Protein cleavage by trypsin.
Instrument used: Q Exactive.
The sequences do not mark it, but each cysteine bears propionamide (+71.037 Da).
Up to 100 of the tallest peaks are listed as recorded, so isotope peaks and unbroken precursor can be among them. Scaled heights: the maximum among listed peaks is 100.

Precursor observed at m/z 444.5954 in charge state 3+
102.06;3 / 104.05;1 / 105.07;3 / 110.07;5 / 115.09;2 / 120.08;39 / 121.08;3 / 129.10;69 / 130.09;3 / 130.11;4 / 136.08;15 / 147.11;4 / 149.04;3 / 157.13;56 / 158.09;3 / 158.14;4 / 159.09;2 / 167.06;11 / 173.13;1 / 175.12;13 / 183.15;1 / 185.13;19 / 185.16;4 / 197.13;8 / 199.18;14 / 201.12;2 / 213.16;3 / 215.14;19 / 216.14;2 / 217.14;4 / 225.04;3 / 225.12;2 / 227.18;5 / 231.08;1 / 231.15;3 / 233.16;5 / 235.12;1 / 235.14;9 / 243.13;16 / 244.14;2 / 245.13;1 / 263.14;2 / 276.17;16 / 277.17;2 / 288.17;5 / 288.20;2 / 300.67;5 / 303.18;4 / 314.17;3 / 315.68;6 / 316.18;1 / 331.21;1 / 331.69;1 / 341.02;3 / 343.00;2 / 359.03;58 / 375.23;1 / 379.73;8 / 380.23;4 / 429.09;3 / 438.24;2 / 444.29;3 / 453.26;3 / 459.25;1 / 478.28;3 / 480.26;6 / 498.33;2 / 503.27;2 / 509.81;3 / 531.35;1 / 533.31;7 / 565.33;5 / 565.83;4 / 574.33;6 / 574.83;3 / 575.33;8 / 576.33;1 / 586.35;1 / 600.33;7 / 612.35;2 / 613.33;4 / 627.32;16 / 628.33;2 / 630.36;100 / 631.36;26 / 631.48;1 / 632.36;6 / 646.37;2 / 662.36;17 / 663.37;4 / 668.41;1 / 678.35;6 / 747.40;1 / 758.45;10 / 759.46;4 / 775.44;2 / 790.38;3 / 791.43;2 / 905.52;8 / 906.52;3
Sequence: ALELFKPGTSIR (high, 99%)
PTMs: none; Elemental formula: C61H102N16O17; Calculated monoisotopic mass: 1330.7609 Da; Error: +2.6 ppm; Matched intensity: 53%; Bonds covered: 9 of 11; Residues whose order the peaks leave open: A1-L2, G8-T9
Ion assignments:
  175.12 y1
  288.20 y2
  375.23 y3
  533.31 y5
  630.36 y6
  315.68 y6^2+
  758.45 y7
  379.73 y7^2+
  905.52 y8
  453.26 y8^2+
  509.81 y9^2+
  185.13 b2
  314.17 b3
  574.33 b5
  158.09 y1-NH3
  612.35 y6-H2O
  613.33 y6-NH3
  565.33 y10-H2O^2+
  157.13 a2
  173.13 SI-CO internal
  201.12 SI internal
  215.14 LE-CO internal
  225.12 LE-H2O internal
  243.13 LE internal
  276.17 FK internal
  102.06 immonium E
  120.08 immonium F
  121.08 immonium F M+1
  158.14 a2 M+1
  216.14 LE-CO internal M+1
  244.14 LE internal M+1
  277.17 FK internal M+1
  316.18 y6^2+ M+1
  380.23 y7^2+ M+1
  565.83 y10-H2O^2+ M+1
  631.36 y6 M+1
  632.36 y6 M+2
  759.46 y7 M+1
  906.52 y8 M+1